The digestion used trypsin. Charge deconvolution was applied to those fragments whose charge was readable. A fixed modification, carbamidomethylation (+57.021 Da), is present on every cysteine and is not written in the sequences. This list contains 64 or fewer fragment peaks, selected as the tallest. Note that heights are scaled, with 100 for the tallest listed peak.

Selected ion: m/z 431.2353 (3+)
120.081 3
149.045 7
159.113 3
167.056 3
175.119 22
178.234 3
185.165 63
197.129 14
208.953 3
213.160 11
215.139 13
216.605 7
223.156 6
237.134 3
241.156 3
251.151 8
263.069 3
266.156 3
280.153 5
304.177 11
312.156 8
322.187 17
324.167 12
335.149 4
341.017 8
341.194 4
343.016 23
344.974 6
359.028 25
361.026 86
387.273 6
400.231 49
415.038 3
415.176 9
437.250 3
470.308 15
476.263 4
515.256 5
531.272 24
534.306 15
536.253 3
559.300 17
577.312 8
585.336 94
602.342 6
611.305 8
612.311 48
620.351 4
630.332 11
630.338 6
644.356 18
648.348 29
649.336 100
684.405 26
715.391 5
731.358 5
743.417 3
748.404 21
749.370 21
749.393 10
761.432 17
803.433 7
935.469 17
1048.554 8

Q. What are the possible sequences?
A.
1. HIAPGTALVPCR (confident)

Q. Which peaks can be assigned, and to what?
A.
175.119: y1
216.605: y3^2
223.156: a2
251.151: b2
280.153: b6-H2O^2
304.177: b3-H2O
322.187: b3
335.149: y2
415.176: y3-NH3
476.263: b5
531.272: y4
559.300: b11^2
577.312: b6
620.351: a7
630.338: b7-H2O
644.356: y5
648.348: b7
715.391: y6
743.417: b8-H2O
761.432: b8